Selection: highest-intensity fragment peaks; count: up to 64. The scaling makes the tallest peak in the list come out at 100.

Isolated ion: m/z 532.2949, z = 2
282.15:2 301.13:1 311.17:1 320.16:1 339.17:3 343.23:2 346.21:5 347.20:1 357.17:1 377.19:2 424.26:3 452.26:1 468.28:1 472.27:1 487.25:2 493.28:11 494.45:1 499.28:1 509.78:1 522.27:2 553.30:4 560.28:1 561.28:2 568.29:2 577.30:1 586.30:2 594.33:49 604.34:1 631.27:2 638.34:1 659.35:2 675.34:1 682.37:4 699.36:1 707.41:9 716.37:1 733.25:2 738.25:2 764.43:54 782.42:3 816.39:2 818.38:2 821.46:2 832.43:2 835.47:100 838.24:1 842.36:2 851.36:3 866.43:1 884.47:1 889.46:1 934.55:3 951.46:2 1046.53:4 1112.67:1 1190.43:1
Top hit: EVAGITFAQK (prob. 0.99)
Monoisotopic mass: 1062.5710 Da
Mass error: +4.0 ppm
Share of listed intensity explained: 77%
Cleavages seen: 7 of 9
Neutral mass: 1062.575 Da
Matched peaks:
282.15 2 b3-H2O
301.13 1 ?
311.17 1 ?
320.16 1 internal-TFA
339.17 3 b4-H2O
343.23 2 ?
346.21 5 y3
347.20 1 ?
357.17 1 b4
377.19 2 ?
424.26 3 ?
452.26 1 b5-H2O
468.28 1 ?
472.27 1 ?
487.25 2 ?
493.28 11 y4
494.45 1 ?
499.28 1 ?
509.78 1 ?
522.27 2 ?
553.30 4 b6-H2O
560.28 1 ?
561.28 2 ?
568.29 2 ?
577.30 1 y5-NH3
586.30 2 ?
594.33 49 y5
604.34 1 ?
631.27 2 ?
638.34 1 ?
659.35 2 ?
675.34 1 ?
682.37 4 ?
699.36 1 ?
707.41 9 y6
716.37 1 ?
733.25 2 ?
738.25 2 ?
764.43 54 y7
782.42 3 ?
816.39 2 ?
818.38 2 ?
821.46 2 ?
832.43 2 ?
835.47 100 y8
838.24 1 ?
842.36 2 ?
851.36 3 ?
866.43 1 ?
884.47 1 ?
889.46 1 ?
934.55 3 y9
951.46 2 ?
1046.53 4 ?
1112.67 1 ?
1190.43 1 ?

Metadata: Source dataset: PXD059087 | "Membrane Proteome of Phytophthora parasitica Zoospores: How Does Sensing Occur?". Taxon: Phytophthora nicotianae. Sample details: material: zoospore cell body membrane fraction; time: zoospore stage; medium: V8 liquid medium, then 2% water agar for 7 days, zoospores released in water; extract: membrane-enriched (Mem-PER), SDS-PAGE gel band in-gel tryptic digest. Proteins were subjected to digestion with trypsin. What were the spectra measured on? timsTOF Pro.